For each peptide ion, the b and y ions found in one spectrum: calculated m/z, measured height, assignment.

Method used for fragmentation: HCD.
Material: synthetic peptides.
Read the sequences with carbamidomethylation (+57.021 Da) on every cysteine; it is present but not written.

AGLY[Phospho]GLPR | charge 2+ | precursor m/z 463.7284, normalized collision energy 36
(855.412, 10) (y7); (798.391, 11) (y6); (685.307, 100) (y5);
(442.277, 55) (y4); (428.210, 4) (y7²⁺); (399.699, 19) (y6²⁺);
(385.256, 5) (y3); (272.172, 38) (y2); (242.150, 4) (b3);
(175.119, 11) (y1); (129.066, 5) (b2)

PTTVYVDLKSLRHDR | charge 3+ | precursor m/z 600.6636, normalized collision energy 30
(851.965, 66) (y14²⁺); (801.442, 100) (y13²⁺); (750.918, 36) (y12²⁺);
(701.383, 88) (y11²⁺); (661.356, 5) (b6); (619.852, 27) (y10²⁺);
(583.306, 9) (y4); (570.318, 19) (y9²⁺); (512.804, 33) (y8²⁺);
(427.205, 4) (y3); (399.224, 4) (b4); (300.155, 11) (b3);
(199.108, 24) (b2); (175.119, 73) (y1)

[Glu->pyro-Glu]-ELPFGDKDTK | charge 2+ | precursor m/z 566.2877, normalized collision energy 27
(985.463, 3) (b9); (907.452, 6) (y8); (884.415, 51) (b8);
(810.399, 10) (y7); (663.331, 16) (y6); (606.309, 2) (y5);
(491.282, 7) (y4); (469.245, 2) (b4); (454.230, 100) (y8²⁺);
(363.187, 2) (y3); (322.176, 7) (b3); (248.160, 71) (y2);
(225.123, 2) (b2); (147.113, 6) (y1)